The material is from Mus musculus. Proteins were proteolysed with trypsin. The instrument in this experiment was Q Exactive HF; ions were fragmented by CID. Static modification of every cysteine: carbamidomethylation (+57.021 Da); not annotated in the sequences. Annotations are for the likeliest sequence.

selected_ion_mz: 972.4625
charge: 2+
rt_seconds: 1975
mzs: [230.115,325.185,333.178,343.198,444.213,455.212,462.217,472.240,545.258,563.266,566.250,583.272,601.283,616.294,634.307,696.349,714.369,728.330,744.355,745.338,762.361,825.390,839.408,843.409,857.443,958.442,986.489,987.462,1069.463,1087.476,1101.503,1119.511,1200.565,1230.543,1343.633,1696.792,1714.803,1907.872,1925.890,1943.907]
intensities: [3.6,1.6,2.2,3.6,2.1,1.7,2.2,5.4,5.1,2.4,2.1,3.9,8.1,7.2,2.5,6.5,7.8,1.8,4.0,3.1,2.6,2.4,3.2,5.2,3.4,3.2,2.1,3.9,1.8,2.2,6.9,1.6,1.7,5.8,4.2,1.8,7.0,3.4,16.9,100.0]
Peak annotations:
333.178	y3
462.217	y4
545.258	y5
616.294	y6
744.355	y7
857.443	y8
986.489	y9
1101.503	y10
1230.543	y11
1343.633	y12
1714.803	y15
230.115	b2
343.198	b3
472.240	b4
601.283	b5
714.369	b6
843.409	b7
958.442	b8
1087.476	b9
1200.565	b10
444.213	y4-H2O
728.330	y13-NH3²⁺
1696.792	y15-H2O
325.185	b3-H2O
455.212	b4-NH3
583.272	b5-H2O
696.349	b6-H2O
825.390	b7-H2O
1069.463	b9-H2O
1943.907	prec
Best candidate: TQLEELEDELQAT[-18.0106]EDAK
Probability correct: 0.55
Could also be: TQLEELEDE[-18.0106]LQATEDAK (prob. 0.10); TQLEELEDELQATE[-18.0106]DAK (prob. 0.05)
These differ only in where the modification sits.
Observed mass: 1942.910 Da